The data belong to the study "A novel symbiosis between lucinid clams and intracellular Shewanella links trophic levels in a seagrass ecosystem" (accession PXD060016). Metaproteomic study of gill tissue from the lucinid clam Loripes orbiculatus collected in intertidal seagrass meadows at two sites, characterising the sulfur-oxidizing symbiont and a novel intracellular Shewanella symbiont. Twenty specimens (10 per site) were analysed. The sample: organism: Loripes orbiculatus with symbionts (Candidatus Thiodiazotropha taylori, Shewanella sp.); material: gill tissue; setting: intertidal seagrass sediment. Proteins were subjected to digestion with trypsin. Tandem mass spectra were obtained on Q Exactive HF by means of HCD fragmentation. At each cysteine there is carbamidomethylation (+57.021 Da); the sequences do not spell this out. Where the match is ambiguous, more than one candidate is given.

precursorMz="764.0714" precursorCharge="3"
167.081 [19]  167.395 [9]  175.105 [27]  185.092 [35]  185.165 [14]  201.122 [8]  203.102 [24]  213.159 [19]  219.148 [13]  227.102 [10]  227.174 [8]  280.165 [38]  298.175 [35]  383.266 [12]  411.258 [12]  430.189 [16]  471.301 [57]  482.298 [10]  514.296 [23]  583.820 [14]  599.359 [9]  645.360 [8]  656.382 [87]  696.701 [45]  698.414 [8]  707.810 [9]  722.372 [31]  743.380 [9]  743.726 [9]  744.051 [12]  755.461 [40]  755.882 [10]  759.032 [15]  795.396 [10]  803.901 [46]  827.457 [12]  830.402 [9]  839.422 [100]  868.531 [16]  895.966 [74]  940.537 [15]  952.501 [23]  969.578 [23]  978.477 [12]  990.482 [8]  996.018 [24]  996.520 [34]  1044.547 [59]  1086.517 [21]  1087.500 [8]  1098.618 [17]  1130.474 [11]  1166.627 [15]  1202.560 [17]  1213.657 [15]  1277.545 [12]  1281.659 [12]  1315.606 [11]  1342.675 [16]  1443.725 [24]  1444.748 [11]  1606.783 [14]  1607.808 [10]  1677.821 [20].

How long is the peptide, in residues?
Number of residues: 21.

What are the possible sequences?
TTPSIIAYTEDETLVGQPAKR, probability 99%

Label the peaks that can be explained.
175.105 is a2 | 185.092 is b2-H2O | 185.165 is internal LV-CO | 201.122 is internal SI | 203.102 is b2 | 213.159 is internal LV | 227.174 is internal II | 280.165 is internal PSI-H2O | 298.175 is internal PSI | 411.258 is internal PSII | 471.301 is y4 | 482.298 is internal PSIIA | 599.359 is y5 | 645.360 is internal PSIIAY | 656.382 is y6 | 696.701 is y19^3+ | 722.372 is y13^2+ | 795.396 is y14-NH3^2+ | 803.901 is y14^2+ | 830.402 is y15-H2O^2+ | 839.422 is y15^2+ | 868.531 is y8 | 895.966 is y16^2+ | 952.501 is y17^2+ | 969.578 is y9 | 996.018 is y18^2+ | 996.520 is y18^2+ isotope | 1044.547 is y19^2+ | 1098.618 is y10 | 1213.657 is y11 | 1342.675 is y12 | 1443.725 is y13 | 1606.783 is y14 | 1677.821 is y15